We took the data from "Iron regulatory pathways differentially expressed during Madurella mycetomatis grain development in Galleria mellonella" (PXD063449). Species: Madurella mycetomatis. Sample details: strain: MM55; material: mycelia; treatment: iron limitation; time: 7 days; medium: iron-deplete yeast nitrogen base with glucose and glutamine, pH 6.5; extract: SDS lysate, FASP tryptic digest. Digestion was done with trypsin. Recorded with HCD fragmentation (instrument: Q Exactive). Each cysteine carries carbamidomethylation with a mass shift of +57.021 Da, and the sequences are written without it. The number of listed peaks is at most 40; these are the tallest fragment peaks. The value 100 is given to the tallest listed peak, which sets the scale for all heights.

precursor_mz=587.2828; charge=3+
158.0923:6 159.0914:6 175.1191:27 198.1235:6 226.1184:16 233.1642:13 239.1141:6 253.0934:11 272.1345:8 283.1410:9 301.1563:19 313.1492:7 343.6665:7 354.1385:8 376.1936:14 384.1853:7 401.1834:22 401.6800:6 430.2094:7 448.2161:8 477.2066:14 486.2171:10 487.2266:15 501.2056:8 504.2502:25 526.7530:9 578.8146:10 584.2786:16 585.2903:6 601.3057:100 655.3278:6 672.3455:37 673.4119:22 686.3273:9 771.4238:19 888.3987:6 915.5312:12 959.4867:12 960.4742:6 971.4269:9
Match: DGKFTHDSTVAPQSNR
Match probability: 99%
Formula: C73H114N24O27; Precursor mass error: -1.1 ppm; Explained intensity: 80%; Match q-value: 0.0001; From protein: Sorbose reductase SOU1 (MMYC01_209145, A0A175VQK4); Taxon: Madurella mycetomatis; Neutral mass: 1758.827 Da; Order not shown by the fragments: D1-K3, T5-H6, S14-N15
Annotation:
- 158.0923: y1-NH3
- 175.1191: y1
- 198.1235: PQ-CO internal
- 226.1184: PQ internal
- 239.1141: TH internal
- 253.0934: HD internal
- 272.1345: y2-NH3
- 283.1410: b3-H2O
- 301.1563: b3
- 313.1492: PQS internal
- 343.6665: b6++
- 354.1385: THD internal
- 376.1936: y3
- 384.1853: APQS internal
- 401.1834: b7++
- 430.2094: b4-H2O
- 448.2161: b4
- 486.2171: b9-H2O++
- 487.2266: y4-NH3
- 504.2502: y4
- 584.2786: y5-NH3
- 601.3057: y5
- 655.3278: y6-NH3
- 672.3455: y6
- 686.3273: b6
- 771.4238: y7
- 888.3987: b8
- 959.4867: y9
- 971.4269: b9-H2O